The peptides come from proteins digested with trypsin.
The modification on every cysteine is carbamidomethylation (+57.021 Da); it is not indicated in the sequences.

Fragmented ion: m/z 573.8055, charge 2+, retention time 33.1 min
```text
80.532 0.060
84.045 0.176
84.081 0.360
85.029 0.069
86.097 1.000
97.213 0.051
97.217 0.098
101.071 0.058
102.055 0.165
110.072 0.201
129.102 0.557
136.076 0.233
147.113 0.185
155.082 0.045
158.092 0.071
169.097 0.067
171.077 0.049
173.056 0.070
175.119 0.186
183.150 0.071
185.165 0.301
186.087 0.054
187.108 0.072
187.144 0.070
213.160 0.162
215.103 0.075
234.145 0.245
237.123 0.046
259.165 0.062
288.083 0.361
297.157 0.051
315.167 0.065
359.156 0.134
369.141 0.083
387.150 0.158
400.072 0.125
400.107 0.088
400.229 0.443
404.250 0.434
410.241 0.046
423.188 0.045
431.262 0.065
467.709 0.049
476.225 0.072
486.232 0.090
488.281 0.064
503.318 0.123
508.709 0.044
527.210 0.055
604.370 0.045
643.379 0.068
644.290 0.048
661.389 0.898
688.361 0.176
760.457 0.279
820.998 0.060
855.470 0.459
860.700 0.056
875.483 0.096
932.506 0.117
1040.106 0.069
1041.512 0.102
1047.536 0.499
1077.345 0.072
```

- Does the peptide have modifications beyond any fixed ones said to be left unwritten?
  Yes, modified as follows: deamidation on N2.

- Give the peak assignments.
  147.113 y1 +K | 234.145 y2 +S | 404.250 y4 +GI | 503.318 y5 +V | 604.370 y6 +T | 661.389 y7 +G | 760.457 y8 +V | 875.483 y9 +D | 932.506 y10 +G | 1047.536 y11 +N[Deamidated] | 215.103 b2 +VN[Deamidated] | 387.150 b4 +GD | 644.290 b7 +VGT | 129.102 y1-H2O | 643.379 y7-H2O | 369.141 b4-H2O | 187.108 a2 | 359.156 a4 | 173.056 internal N[Deamidated]G | 288.083 internal N[Deamidated]GD | 315.167 internal GTVG | 84.081 immonium K-NH3 | 86.097 immonium L/I

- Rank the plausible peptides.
  VN[Deamidated]GDVGTVGISK
Estimated probability: 0.99

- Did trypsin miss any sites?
  Zero missed sites.

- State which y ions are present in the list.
  y1, y2, y4, y5, y6, y7, y8, y9, y10 and y11.